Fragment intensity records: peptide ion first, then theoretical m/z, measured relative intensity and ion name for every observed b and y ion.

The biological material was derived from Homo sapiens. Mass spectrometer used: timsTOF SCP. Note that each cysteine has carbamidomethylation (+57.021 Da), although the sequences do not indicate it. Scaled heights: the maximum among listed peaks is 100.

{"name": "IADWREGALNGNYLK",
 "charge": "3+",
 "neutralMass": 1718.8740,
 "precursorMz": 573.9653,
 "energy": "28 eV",
 "mass": [260.197,300.155,423.260,450.222,594.325,642.336,708.367,710.870,768.384,771.378,803.902,821.452,828.400,949.510,1078.553],
 "RelativeIntensity": [70,100,27,66,48,10,39,56,50,41,48,41,17,25,8],
 "assignment": ["y2","b3","y3","b8++","y5","b5","y6","y12++","y13++","b6","y14++","y7","b7","y9","y10"]}

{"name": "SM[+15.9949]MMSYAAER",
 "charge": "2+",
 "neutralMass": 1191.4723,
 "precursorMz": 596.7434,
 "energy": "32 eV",
 "mass": [235.075,304.162,366.115,375.199,446.236,497.156,584.188,609.299,696.331,818.288,827.372,958.412],
 "RelativeIntensity": [69,20,70,11,62,11,17,43,100,21,57,31],
 "assignment": ["b2","y2","b3","y3","y4","b4","b5","y5","y6","b7","y7","y8"]}

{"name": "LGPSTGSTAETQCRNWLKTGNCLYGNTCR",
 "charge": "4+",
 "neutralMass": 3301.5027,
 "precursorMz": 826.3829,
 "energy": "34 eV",
 "mass": [335.150,355.198,436.197,456.245,600.299,607.262,658.280,770.325,780.857,883.409],
 "RelativeIntensity": [22,46,48,89,59,44,86,48,100,10],
 "assignment": ["y2","b4","y3","b5","b7","y5","y11++","y6","b15++","y7"]}

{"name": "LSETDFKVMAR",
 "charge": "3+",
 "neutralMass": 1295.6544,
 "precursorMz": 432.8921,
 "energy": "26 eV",
 "mass": [246.156,377.197,433.731,476.265,484.255,526.260,548.776,592.292,604.360,751.428,866.455,967.503],
 "RelativeIntensity": [41,38,69,100,39,30,32,69,36,22,13,26],
 "assignment": ["y2","y3","y7++","y4","y8++","b9++","y9++","y10++","y5","y6","y7","y8"]}

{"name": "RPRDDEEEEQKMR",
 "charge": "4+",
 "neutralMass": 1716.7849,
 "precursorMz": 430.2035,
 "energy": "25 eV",
 "mass": [254.161,263.148,306.159,320.662,385.183,410.262,434.254,449.704,475.224,514.226,525.289,562.313,578.747,640.316,642.776,706.824],
 "RelativeIntensity": [6,49,100,58,33,30,23,23,35,51,26,21,29,24,18,38],
 "assignment": ["b2","b4++","y2","b5++","b6++","b3","y3","b7++","y7++","b8++","b4","y4","b9++","b5","b10++","b11++"]}

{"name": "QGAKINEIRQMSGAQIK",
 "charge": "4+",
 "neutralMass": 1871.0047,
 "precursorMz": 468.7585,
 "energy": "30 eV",
 "mass": [257.124,260.197,388.255,459.293,505.791,509.777,516.314,566.319,569.820,603.346,612.346,678.856,687.862,707.367,734.387,744.404,872.480],
 "RelativeIntensity": [100,65,74,79,71,96,64,26,60,23,47,70,14,51,39,26,59],
 "assignment": ["b3","y2","y3","y4","b9++","y9++","y5","y10++","b10++","y6","b6","b12++","y12++","b13++","y7","y13++","y16++"]}

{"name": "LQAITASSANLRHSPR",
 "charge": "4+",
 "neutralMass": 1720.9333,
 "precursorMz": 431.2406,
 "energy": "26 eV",
 "mass": [242.150,313.187,359.204,383.228,426.271,475.768,496.263,519.284,527.319,562.800,598.318,598.356,648.842,765.448],
 "RelativeIntensity": [27,100,27,57,15,45,15,91,38,48,50,18,66,52],
 "assignment": ["b2","b3","y3","y6++","b4","y8++","y4","y9++","b5","y10++","y11++","b6","y12++","y6"]}

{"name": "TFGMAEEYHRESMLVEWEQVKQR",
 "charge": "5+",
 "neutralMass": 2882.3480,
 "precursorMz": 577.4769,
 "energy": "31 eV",
 "mass": [265.674,303.178,306.145,431.272,487.264,508.222,530.341,551.786,601.320,658.399,785.327,787.442,973.521],
 "RelativeIntensity": [42,39,33,68,90,43,57,100,34,52,62,27,21],
 "assignment": ["y4++","y2","b3","y3","y7++","b5","y4","y8++","y9++","y5","b13++","y6","y7"]}

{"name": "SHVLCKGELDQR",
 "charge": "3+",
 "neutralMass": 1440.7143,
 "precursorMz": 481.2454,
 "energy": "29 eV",
 "mass": [225.098,303.178,324.167,363.192,418.204,423.227,437.251,503.243,531.289,559.785,570.279,597.281,609.319,660.331,717.353,725.376,845.448],
 "RelativeIntensity": [91,68,100,30,80,30,74,37,24,30,17,6,9,15,67,30,19],
 "assignment": ["b2","y2","b3","b6++","y3","y7++","b4","y8++","y4","y9++","b10++","b5","y10++","y5","y6","b6","y7"]}

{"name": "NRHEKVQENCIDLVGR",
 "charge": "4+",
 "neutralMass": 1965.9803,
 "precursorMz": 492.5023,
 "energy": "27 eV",
 "mass": [232.140,331.209,333.178,382.712,408.210,444.293,446.741,511.262,537.253,538.264,559.320,568.284,648.299,651.827,665.348,672.404,704.841,762.355,764.416,818.897,832.435,892.475],
 "RelativeIntensity": [31,46,16,19,9,38,16,16,25,25,100,16,21,2,6,12,16,16,5,13,6,4],
 "assignment": ["y2","y3","b5++","b6++","b3","y4","b7++","b8++","b4","y9++","y5","b9++","b10++","y11++","b5","y6","b11++","b12++","b6","b13++","y7","b7"]}

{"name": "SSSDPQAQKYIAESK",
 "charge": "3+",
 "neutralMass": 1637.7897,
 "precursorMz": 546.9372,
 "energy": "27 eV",
 "mass": [363.187,434.225,583.314,603.293,631.841,689.354,710.372,732.870,776.386,801.337],
 "RelativeIntensity": [12,25,30,35,100,66,45,26,60,29],
 "assignment": ["y3","y4","y10++","b11++","y11++","y12++","y6","y13++","y14++","b8"]}

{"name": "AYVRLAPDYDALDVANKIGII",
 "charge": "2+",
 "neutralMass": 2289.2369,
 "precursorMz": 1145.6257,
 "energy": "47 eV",
 "mass": [490.277,543.386,603.361,674.398,728.466,827.535,886.478],
 "RelativeIntensity": [100,100,63,44,98,65,72],
 "assignment": ["b4","y5","b5","b6","y7","y8","b8"]}

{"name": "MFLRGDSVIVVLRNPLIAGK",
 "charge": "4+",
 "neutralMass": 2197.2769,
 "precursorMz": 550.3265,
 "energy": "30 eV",
 "mass": [275.171,279.116,590.382,598.392,696.458,712.435,720.350,906.450],
 "RelativeIntensity": [56,100,64,37,60,47,22,22],
 "assignment": ["y3","b2","y11++","y6","y13++","y7","b6","b8"]}